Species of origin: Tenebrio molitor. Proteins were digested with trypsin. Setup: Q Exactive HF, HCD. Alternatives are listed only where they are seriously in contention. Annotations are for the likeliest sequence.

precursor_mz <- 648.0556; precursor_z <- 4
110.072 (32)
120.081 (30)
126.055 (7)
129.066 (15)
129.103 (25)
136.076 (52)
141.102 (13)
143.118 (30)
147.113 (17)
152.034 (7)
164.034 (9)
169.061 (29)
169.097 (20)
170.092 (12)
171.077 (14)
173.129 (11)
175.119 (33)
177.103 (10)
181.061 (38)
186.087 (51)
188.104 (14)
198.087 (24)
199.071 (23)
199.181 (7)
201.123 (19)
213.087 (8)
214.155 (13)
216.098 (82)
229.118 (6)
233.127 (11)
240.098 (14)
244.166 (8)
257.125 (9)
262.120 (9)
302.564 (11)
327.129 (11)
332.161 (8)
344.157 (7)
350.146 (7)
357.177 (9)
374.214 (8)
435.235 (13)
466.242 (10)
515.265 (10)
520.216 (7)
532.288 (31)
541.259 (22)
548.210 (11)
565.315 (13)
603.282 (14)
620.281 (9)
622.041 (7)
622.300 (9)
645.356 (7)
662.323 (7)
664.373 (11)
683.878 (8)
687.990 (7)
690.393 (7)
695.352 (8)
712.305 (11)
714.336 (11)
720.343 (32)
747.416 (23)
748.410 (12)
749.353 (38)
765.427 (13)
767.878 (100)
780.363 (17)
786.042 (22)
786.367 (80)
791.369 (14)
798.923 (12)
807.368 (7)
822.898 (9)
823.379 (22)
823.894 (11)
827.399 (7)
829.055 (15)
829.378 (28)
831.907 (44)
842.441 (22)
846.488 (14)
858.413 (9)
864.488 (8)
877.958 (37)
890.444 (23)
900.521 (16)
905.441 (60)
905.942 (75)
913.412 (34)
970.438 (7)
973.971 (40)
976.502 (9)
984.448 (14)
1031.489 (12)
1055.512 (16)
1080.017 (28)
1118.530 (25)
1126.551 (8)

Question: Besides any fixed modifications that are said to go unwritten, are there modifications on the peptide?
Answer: Nope.

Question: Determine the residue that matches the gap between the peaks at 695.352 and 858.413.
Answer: It works out to 163.061, which fits tyrosine (Y) (residue mass 163.063).

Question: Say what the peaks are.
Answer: y(11)^2 767.878 | b(2) 216.098 | y(13)^2 M+1 905.942 | y(13)^2 905.441 | imm(Y) 136.076 | y(12)^2 831.907 | y(14)^2 973.971 | y(17)^3 749.353 | y(1) 175.119 | y(16)^3 720.343 | imm(H) 110.072 | y(4) 532.288 | imm(F) 120.081 | y(16)^2 1080.017 | y(8) 1118.530 | b(2)-H2O 198.087 | b(2)-NH3 199.071 | a(2) 188.104 | y(3) 435.235 | y(15)^2 1031.489 | b(3)-NH3 327.129 | y(4)-NH3 515.265 | y(6) 858.413 | internal QQ 257.125 | y(5) 695.352 | internal PD 213.087 | internal PDH 350.146 | y(15)^3 687.990 | b(3) 344.157

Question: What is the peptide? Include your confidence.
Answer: SQQSPDHFQPYRPYYYPPYR
Match confidence: firm
Competing matches: none

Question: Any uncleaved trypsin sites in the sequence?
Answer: Count: 0.

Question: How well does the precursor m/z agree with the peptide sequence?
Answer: The mass error is +2.3 ppm, as the calculated m/z is 648.0541.